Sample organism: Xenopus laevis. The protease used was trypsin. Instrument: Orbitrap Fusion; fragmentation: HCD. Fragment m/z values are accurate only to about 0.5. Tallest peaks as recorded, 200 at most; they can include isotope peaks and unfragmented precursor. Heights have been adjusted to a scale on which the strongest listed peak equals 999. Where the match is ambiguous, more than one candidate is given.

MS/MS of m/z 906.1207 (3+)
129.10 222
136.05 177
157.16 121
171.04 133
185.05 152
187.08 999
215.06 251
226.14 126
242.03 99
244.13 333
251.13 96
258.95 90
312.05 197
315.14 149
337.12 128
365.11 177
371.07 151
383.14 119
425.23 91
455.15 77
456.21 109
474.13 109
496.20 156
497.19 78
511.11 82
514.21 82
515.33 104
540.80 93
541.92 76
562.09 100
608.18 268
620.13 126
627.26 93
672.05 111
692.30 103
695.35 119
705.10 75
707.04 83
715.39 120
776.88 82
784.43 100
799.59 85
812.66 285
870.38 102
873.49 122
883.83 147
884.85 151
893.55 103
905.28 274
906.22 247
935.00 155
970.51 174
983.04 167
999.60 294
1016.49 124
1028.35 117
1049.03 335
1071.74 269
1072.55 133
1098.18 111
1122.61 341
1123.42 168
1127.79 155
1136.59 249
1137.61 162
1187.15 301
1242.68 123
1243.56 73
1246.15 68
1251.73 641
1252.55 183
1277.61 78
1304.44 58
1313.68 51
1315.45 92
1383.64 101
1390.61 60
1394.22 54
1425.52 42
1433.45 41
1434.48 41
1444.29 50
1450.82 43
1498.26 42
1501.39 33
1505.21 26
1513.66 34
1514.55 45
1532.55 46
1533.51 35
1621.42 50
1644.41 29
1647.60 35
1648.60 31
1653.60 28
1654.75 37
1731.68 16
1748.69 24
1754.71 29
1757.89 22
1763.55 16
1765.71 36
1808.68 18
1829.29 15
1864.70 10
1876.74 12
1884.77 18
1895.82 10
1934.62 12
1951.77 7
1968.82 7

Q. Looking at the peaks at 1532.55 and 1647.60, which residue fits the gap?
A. The peaks are 115.05 apart, matching aspartate (D) with residue mass 115.03.

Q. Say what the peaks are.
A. 244.13 [y2+], 511.11 [y5+], 608.18 [y6+], 695.35 [y7+], 970.51 [y9+], 870.38 [y17++], 935.00 [y18++], 999.60 [y19++], 1049.03 [y20++], 1122.61 [y21++], 1187.15 [y22++], 1251.73 [y23++], 215.06 [b2+], 620.13 [b5+], 1532.55 [b14+], 1647.60 [b15+], 129.10 [y1-H2O+], 226.14 [y2-H2O+], 1242.68 [y23-H2O++], 455.15 [b4-H2O+], 1514.55 [b14-H2O+], 187.08 [a2+], 1533.51 [b14+ 13C], 1648.60 [b15+ 13C]

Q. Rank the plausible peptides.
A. TIEEFVEEARAEGADVFQSPGPIPK
Posterior probability: 99%

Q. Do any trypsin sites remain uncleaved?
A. 1, namely after R10.

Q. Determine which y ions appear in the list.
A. y2, y5, y6, y7, y9, y17, y18, y19, y20, y21, y22 and y23.

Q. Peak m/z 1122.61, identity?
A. m/z: 1122.61 | Ion: y21++ | Description: the last 21 residues (FVEEARAEGADVFQSPGPIPK), charge 2+

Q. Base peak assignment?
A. The peak at m/z 187.08 is the ion a2+, which here means the first 2 residues (TI), charge 1+, minus CO.